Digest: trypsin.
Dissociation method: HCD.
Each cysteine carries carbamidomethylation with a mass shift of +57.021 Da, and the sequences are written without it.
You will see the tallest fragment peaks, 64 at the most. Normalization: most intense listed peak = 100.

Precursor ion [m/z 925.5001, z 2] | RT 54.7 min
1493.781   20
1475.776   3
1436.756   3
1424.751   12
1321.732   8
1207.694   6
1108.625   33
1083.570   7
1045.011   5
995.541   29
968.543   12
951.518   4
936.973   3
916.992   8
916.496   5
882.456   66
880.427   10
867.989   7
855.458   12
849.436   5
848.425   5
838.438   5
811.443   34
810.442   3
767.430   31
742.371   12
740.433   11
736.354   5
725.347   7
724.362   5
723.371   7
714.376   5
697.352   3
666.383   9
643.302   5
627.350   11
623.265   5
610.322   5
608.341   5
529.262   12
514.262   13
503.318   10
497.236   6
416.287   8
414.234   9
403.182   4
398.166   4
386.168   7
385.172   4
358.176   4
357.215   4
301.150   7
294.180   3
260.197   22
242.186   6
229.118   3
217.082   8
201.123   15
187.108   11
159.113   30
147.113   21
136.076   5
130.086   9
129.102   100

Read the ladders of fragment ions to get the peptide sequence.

The neutral mass is 1848.986 Da for the 2+ precursor at m/z 925.5001.

y ladder, read from the C-terminal end, beginning with water plus a proton (19.018):
y1 147.113: +128.095 = K
y2 260.197: +113.084 = L/I
y(n) 416.287: +156.090 = perhaps R, or G + V (order unknown)
y(n) 503.318: +87.031 = S
y(n) 666.383: +163.065 = Y
y(n) 767.430: +101.047 = T
y(n) 882.456: +115.026 = perhaps D
y(n) 995.541: +113.085 = L/I
y(n) 1108.625: +113.084 = L/I
y(n) 1207.694: +99.069 = V
y(n) 1321.732: +114.038 = N
y(n) 1436.756: +115.024 = D
y(n) 1493.781: +57.025 = G
Remaining mass between the last y ion and MH+: 356.21 = an unresolved gap

From a start of one proton (1.007), the b ions read from the N-terminal end:
b2 229.118: +228.111 = perhaps D + L/I, or E + V, or M + P (order unknown)
b3 357.215: +128.097 = K
b4 414.234: +57.019 = G
b5 529.262: +115.028 = D
b6 643.302: +114.040 = N
b7 742.371: +99.069 = V
b8 855.458: +113.087 = L/I
b9 968.543: +113.085 = L/I
b10 1083.570: +115.027 = perhaps D

What the steps support is <gap 228.111>KGDNVLL<gap 115.027>TYS<gap 156.090>LK; they leave the rest open. Leu and Ile weigh the same, so both are written L.

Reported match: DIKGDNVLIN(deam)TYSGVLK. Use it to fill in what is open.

228.111 = DI (calculated 228.111)
115.027 = N(deam) (calculated 115.027)
156.090 = GV (calculated 156.090)
Whole peptide: calculated 1848.983 Da, measured 1848.986.

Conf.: 99%
Peak assignments: y_1-H2O 129.102 | y_1-NH3 130.086 | Y immonium 136.076 | y_1 147.113 | a_2 201.123 | int(N(deam)T) 217.082 | b_2 229.118 | y_2-H2O 242.186 | y_2 260.197 | int(KGD) 301.150 | b_3 357.215 | int(GDNV) 386.168 | b_4 414.234 | y_4 416.287 | y_5 503.318 | b_5 529.262 | b_6 643.302 | y_6 666.383 | a_7 714.376 | b_7-H2O 724.362 | b_7-NH3 725.347 | b_7 742.371 | y_7 767.430 | y_15²⁺ 811.443 | b_8-NH3 838.438 | b_8 855.458 | y_16²⁺ 867.989 | y_8 882.456 | prec-H2O²⁺ 916.496 | prec-NH3²⁺ 916.992 | b_9-NH3 951.518 | b_9 968.543 | y_9 995.541 | b_10 1083.570 | y_10 1108.625 | y_11 1207.694 | y_12 1321.732 | y_13 1436.756 | y_14-H2O 1475.776 | y_14 1493.781